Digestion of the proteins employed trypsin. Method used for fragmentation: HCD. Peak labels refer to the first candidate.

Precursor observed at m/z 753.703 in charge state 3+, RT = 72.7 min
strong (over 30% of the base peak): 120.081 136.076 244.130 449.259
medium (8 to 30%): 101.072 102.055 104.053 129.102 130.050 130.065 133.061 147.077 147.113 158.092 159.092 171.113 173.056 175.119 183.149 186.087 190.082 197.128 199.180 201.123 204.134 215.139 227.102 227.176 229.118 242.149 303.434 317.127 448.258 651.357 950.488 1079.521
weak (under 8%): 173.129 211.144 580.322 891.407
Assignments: {"imm(Q)": 101.07, "imm(E)": 102.06, "imm(F)": 120.08, "y1-NH3": 130.05, "imm(Y)": 136.08, "y1": 147.08, "y2-NH3": 227.10, "int LAG": 242.15, "y2": 244.13, "b4": 580.32, "b5": 651.36, "b8": 950.49, "b9": 1079.52}
Possible peptides:
* RFYLAGNQEQEFLQYQPQ: 0.90
Modifications: none
Elemental formula: C103H147N27O31
Intensity explained: 45%
Backbone bonds with an ion: 6 of 17
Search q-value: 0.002
Measured neutral mass: 2258.087 Da